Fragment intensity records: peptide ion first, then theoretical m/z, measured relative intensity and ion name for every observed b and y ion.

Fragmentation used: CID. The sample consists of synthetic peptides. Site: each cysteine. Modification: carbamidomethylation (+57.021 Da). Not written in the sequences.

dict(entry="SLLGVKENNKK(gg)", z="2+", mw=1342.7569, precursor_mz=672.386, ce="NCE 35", Mz=np.array([201.123, 261.156, 314.207, 371.229, 389.251, 437.741, 470.297, 478.264, 487.275, 503.294, 515.786, 542.311, 572.328, 598.392, 617.337, 628.870, 727.435, 746.379, 841.478, 874.474, 955.521, 973.543, 1030.564, 1083.616, 1143.648]), rel=np.array([5, 35, 5, 13, 15, 9, 18, 2, 8, 10, 41, 2, 100, 5, 24, 8, 14, 39, 8, 86, 13, 12, 38, 47, 10]), assignment=["b2", "y1", "b3", "b4", "y2", "y6^2+", "b5", "b9^2+", "y7^2+", "y3", "y8^2+", "b10^2+", "y9^2+", "b6", "y4", "y10^2+", "b7", "y5", "b8", "y6", "b9", "y7", "y8", "b10", "y9"])

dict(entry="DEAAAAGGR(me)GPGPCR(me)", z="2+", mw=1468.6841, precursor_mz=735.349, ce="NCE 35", Mz=np.array([245.077, 316.114, 387.151, 414.219, 442.730, 446.218, 458.188, 471.240, 503.239, 506.759, 529.225, 542.277, 577.796, 586.247, 600.292, 613.315, 657.314, 677.836, 813.385, 870.406, 1024.481, 1281.564]), rel=np.array([4, 6, 3, 1, 1, 1, 2, 1, 1, 1, 1, 2, 2, 1, 9, 37, 23, 100, 6, 4, 3, 4]), assignment=["b2", "b3", "b4", "y7^2+", "y8^2+", "y3", "b5", "y9^2+", "y4", "y10^2+", "b6", "y11^2+", "y12^2+", "b7", "y5", "y13^2+", "y6", "y14^2+", "b9", "b10", "b12", "b14"])

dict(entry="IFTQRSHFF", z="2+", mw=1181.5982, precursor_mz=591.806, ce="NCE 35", Mz=np.array([261.160, 313.155, 362.207, 411.206, 435.733, 450.214, 461.730, 490.266, 509.267, 535.264, 537.246, 646.367, 693.347, 733.399, 821.405, 870.458, 922.453, 1017.526, 1069.521]), rel=np.array([4, 19, 2, 2, 37, 3, 24, 2, 100, 22, 3, 7, 5, 7, 5, 38, 23, 2, 2]), assignment=["b2", "y2", "b3", "y6^2+", "b7^2+", "y3", "y7^2+", "b4", "b8^2+", "y8^2+", "y4", "b5", "y5", "b6", "y6", "b7", "y7", "b8", "y8"])

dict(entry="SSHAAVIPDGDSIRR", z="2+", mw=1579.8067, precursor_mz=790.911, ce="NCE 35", Mz=np.array([312.130, 331.220, 383.167, 444.304, 454.204, 458.236, 514.778, 525.746, 531.336, 553.273, 564.312, 569.262, 599.831, 625.804, 635.349, 646.363, 666.357, 703.385, 747.395, 763.410, 818.411, 878.437, 915.464, 935.458, 1028.548, 1050.485, 1127.617, 1137.517, 1198.654, 1250.601, 1269.691, 1406.702]), rel=np.array([6, 3, 11, 2, 33, 2, 6, 8, 56, 76, 2, 4, 6, 2, 8, 2, 98, 100, 10, 21, 1, 48, 26, 4, 10, 27, 4, 2, 4, 1, 2, 15]), assignment=["b3", "y2", "b4", "y3", "b5", "y8^2+", "y9^2+", "b11^2+", "y4", "b6", "y10^2+", "b12^2+", "y11^2+", "b13^2+", "y12^2+", "y5", "b7", "y6", "y14^2+", "b8", "y7", "b9", "y8", "b10", "y9", "b11", "y10", "b12", "y11", "b13", "y12", "b14"])

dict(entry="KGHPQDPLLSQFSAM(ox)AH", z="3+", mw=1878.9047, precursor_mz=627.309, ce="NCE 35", Mz=np.array([227.114, 323.183, 332.164, 340.147, 374.149, 380.690, 404.176, 437.233, 445.186, 447.692, 493.775, 504.234, 532.218, 537.291, 548.294, 560.776, 601.320, 609.303, 663.321, 666.816, 674.854, 679.287, 718.370, 753.889, 760.374, 779.372, 807.345, 827.406, 847.901, 862.925, 873.458, 876.412, 894.377, 986.542, 1007.461, 1073.574, 1201.632, 1217.598]), rel=np.array([2, 11, 3, 3, 6, 1, 7, 22, 19, 8, 100, 13, 69, 33, 8, 3, 72, 40, 31, 7, 54, 86, 30, 8, 2, 20, 18, 9, 7, 15, 20, 12, 48, 23, 11, 7, 3, 2]), assignment=["y2", "b3", "b6^2+", "y6^2+", "y3", "b7^2+", "y7^2+", "b8^2+", "y4", "y8^2+", "b9^2+", "y9^2+", "y5", "b10^2+", "b5", "y10^2+", "b11^2+", "y11^2+", "b6", "y12^2+", "b12^2+", "y6", "b13^2+", "b14^2+", "b7", "y14^2+", "y7", "b15^2+", "y15^2+", "b16^2+", "b8", "y16^2+", "y8", "b9", "y9", "b10", "b11", "y11"])

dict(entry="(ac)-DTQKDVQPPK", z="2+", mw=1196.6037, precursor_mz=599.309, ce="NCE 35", Mz=np.array([244.166, 259.092, 284.676, 341.218, 342.190, 387.151, 406.237, 429.204, 469.277, 470.267, 477.730, 515.246, 520.790, 526.256, 568.345, 630.273, 683.372, 729.341, 811.467, 857.400, 939.526, 954.453, 1040.573, 1051.505]), rel=np.array([18, 4, 1, 91, 14, 6, 3, 3, 7, 4, 5, 3, 100, 7, 28, 22, 35, 10, 30, 31, 3, 5, 3, 1]), assignment=["y2", "b2", "y5^2+", "y3", "y6^2+", "b3", "y7^2+", "b7^2+", "y4", "y8^2+", "b8^2+", "b4", "y9^2+", "b9^2+", "y5", "b5", "y6", "b6", "y7", "b7", "y8", "b8", "y9", "b9"])

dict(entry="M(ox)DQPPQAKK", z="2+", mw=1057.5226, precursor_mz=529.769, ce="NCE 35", Mz=np.array([263.070, 275.208, 286.182, 346.245, 391.128, 398.737, 456.251, 456.716, 488.181, 571.356, 585.234, 668.409, 713.292, 784.329, 796.468, 911.495, 912.424]), rel=np.array([22, 7, 5, 7, 63, 12, 2, 5, 10, 17, 5, 100, 17, 10, 15, 7, 15]), assignment=["b2", "y2", "y5^2+", "y3", "b3", "y7^2+", "y8^2+", "b8^2+", "b4", "y5", "b5", "y6", "b6", "b7", "y7", "y8", "b8"])

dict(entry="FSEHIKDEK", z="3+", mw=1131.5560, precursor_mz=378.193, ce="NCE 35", Mz=np.array([147.113, 235.108, 251.108, 260.142, 276.155, 307.650, 316.684, 364.150, 371.698, 385.214, 391.182, 429.211, 449.735, 493.733, 501.209, 519.277, 614.293, 632.361]), rel=np.array([4, 11, 3, 4, 49, 3, 13, 39, 73, 6, 3, 100, 29, 96, 29, 4, 2, 3]), assignment=["y1", "b2", "b4^2+", "y4^2+", "y2", "b5^2+", "y5^2+", "b3", "b6^2+", "y6^2+", "y3", "b7^2+", "y7^2+", "b8^2+", "b4", "y4", "b5", "y5"])

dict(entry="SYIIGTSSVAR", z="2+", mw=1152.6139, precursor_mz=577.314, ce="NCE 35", Mz=np.array([175.119, 246.156, 251.103, 345.224, 364.187, 395.725, 432.257, 452.267, 477.271, 519.289, 534.292, 620.336, 635.340, 677.358, 722.372, 790.442, 809.404, 903.526, 908.472, 979.509]), rel=np.array([1, 6, 28, 10, 57, 3, 19, 22, 52, 26, 22, 17, 9, 100, 6, 56, 3, 19, 3, 6]), assignment=["y1", "y2", "b2", "y3", "b3", "y8^2+", "y4", "y9^2+", "b4", "y5", "b5", "y6", "b6", "y7", "b7", "y8", "b8", "y9", "b9", "b10"])

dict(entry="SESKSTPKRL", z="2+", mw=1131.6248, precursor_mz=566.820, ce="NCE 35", Mz=np.array([217.082, 288.203, 304.114, 415.266, 416.298, 432.209, 458.782, 501.272, 513.351, 519.241, 523.304, 614.398, 620.289, 701.430, 829.525, 845.436, 916.557]), rel=np.array([4, 4, 5, 12, 3, 4, 100, 18, 28, 10, 4, 25, 6, 50, 2, 2, 11]), assignment=["b2", "y2", "b3", "y7^2+", "y3", "b4", "y8^2+", "b9^2+", "y4", "b5", "y9^2+", "y5", "b6", "y6", "y7", "b8", "y8"])

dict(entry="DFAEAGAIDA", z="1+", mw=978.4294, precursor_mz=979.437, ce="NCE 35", Mz=np.array([517.262, 534.219, 591.241, 646.304, 662.278, 717.341, 775.362, 864.410, 890.389]), rel=np.array([4, 4, 3, 5, 43, 2, 100, 7, 26]), assignment=["y6", "b5", "b6", "y7", "b7", "y8", "b8", "y9", "b9"])

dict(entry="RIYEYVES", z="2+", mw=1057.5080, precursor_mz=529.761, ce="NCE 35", Mz=np.array([235.092, 334.161, 363.184, 412.719, 433.256, 477.240, 497.224, 562.298, 626.267, 725.362, 824.430, 953.473]), rel=np.array([10, 3, 1, 19, 1, 100, 6, 4, 1, 12, 54, 14]), assignment=["y2", "y3", "b5^2+", "b6^2+", "b3", "b7^2+", "y4", "b4", "y5", "b5", "b6", "b7"])

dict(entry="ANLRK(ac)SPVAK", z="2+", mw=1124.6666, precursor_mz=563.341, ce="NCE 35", Mz=np.array([186.087, 218.150, 299.171, 317.218, 356.709, 405.235, 414.271, 454.769, 455.272, 470.801, 490.288, 501.303, 527.822, 625.378, 671.409, 712.410, 809.463, 827.510, 908.531, 940.594, 979.568]), rel=np.array([2, 30, 1, 2, 4, 16, 39, 11, 10, 6, 13, 7, 5, 8, 6, 48, 2, 10, 100, 3, 76]), assignment=["b2", "y2", "b3", "y3", "b6^2+", "b7^2+", "y4", "b8^2+", "b4", "y8^2+", "b9^2+", "y5", "y9^2+", "b5", "y6", "b6", "b7", "y7", "b8", "y8", "b9"])